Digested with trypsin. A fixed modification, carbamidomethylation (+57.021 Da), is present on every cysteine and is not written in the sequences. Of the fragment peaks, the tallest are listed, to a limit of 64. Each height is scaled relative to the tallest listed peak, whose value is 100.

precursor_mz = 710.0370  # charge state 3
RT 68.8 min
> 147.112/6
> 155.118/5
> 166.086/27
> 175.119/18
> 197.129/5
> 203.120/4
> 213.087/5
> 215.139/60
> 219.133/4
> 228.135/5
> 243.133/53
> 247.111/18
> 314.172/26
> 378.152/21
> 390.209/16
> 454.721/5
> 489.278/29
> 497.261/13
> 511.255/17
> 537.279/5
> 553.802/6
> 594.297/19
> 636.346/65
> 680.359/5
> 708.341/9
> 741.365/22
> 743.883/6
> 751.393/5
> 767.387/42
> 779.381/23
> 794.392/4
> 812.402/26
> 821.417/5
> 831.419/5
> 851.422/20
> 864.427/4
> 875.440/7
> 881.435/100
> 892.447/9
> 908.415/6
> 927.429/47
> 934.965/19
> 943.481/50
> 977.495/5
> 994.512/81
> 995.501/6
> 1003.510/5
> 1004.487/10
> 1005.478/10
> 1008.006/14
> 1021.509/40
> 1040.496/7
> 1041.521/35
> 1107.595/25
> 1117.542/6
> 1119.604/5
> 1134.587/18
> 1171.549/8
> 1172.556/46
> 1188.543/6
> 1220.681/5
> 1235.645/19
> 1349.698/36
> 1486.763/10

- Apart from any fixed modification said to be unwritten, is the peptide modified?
  No, nothing to report.

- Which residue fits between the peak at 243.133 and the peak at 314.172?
  A difference of 71.039 is observed; it matches alanine (A), residue mass 71.037.

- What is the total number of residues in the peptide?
  Residues: 18.

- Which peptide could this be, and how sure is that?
  IEALNTHNQILNMFVNTR
Certainty: high

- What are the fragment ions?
  175.119 (y1) | 390.209 (y3) | 489.278 (y4) | 636.346 (y5) | 767.387 (y6) | 881.435 (y7) | 994.512 (y8) | 1107.595 (y9) | 1235.645 (y10) | 1349.698 (y11) | 1486.763 (y12) | 743.883 (y12 2+) | 851.422 (y14 2+) | 943.481 (y16 2+) | 1008.006 (y17 2+) | 243.133 (b2) | 314.172 (b3) | 1021.509 (b9) | 511.255 (b9 2+) | 1134.587 (b10) | 977.495 (b17 2+) | 934.965 (y16-NH3 2+) | 875.440 (b8-H2O) | 1004.487 (b9-NH3) | 215.139 (a2) | 228.135 (internal LN)
Probable second peptide in the scan: VM[Oxidation]MLDAFGGFASR (2+), giving 247.111 (b2) | 378.152 (b3) | 537.279 (y5) | 594.297 (y6) | 741.365 (y7) | 812.402 (y8) | 927.429 (y9) | 1171.549 (y11)